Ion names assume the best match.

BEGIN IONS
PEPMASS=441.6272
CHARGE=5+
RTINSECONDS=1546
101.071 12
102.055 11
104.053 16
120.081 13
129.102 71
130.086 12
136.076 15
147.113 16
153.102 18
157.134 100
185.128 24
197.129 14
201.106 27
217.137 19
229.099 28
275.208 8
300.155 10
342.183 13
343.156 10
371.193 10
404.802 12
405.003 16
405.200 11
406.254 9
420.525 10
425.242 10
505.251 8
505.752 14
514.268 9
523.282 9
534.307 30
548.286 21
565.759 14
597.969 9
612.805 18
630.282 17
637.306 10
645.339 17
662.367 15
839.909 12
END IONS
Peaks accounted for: 147.113 [y1 +K] | 275.208 [y2 +K] | 406.254 [y3 +M] | 534.307 [y5 +GA] | 662.367 [y6 +Q] | 514.268 [y9^2+ +HEV] | 637.306 [y11^2+ +MD] | 839.909 [y14^2+ +YNK] | 597.969 [y15^3+ +I] | 404.802 [y17^5+ +PM] | 185.128 [b2 +AI] | 129.102 [y1-H2O] | 130.086 [y1-NH3] | 645.339 [y6-NH3] | 157.134 [a2] | 201.106 [internal-PM-CO] | 229.099 [internal-PM] | 342.183 [internal-IPM] | 505.251 [internal-PMIY] | 101.071 [immonium Q] | 102.055 [immonium E] | 104.053 [immonium M] | 136.076 [immonium Y] | 405.003 [y17^5+ isotope] | 405.200 [y17^5+ 2nd isotope]
Leading candidate: AIPMIYNKMDHEVQGAMKK (very strong, 99%)
Modifications: none; Mass error: +2.0 ppm; Matched intensity: 71%; Bonds covered: 10 of 18; Protein's organism: Akkermansia muciniphila; Measured neutral mass: 2203.100 Da; Residues the ladder does not order: A1-I2, P3-M4, Y6-K8, M9-D10, H11-V13, G15-A16

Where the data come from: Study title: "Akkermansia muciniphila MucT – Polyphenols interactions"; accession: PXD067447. Sampled organism(s): Akkermansia muciniphila ATCC BAA-835. Sample details: strain: MucT (ATCC BAA-835); material: cells; medium: basal medium; treatment: vehicle control; time: 12 h. Cleaved with trypsin. Fragmentation was carried out by HCD, with Orbitrap Exploris 480 as the instrument.